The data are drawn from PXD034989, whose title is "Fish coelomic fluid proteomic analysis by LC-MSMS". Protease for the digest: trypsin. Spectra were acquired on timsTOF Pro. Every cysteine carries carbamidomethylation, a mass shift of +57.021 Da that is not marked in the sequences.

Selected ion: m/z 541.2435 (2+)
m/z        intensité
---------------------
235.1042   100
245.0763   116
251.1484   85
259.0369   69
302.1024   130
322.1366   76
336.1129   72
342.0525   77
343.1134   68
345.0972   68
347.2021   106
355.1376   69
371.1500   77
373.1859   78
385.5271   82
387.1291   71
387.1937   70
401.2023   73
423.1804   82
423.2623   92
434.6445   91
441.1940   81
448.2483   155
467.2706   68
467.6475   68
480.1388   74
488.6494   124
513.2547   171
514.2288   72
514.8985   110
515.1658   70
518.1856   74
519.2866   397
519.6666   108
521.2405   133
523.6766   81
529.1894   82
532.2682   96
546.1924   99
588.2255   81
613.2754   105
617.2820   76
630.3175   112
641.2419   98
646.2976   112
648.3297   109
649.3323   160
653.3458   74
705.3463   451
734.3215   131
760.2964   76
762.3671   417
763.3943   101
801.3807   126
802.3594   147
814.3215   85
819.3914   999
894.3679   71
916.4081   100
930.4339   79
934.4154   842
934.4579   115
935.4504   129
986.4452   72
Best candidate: FDGGGEATATR (confident)
Formula: C44H68N14O18
Theoretical neutral mass: 1080.4836 Da
Error: -10.3 ppm
Explained intensity: 47%
Explained peaks: y9 = 819.3914; y10 = 934.4154; y7 = 705.3463; y8 = 762.3671; y5 = 519.2866; y4 = 448.2483; y9-NH3 = 802.3594; y9-H2O = 801.3807; y6-H2O = 630.3175; y6 = 648.3297; y3 = 347.2021; a2 = 235.1042; y10-H2O = 916.4081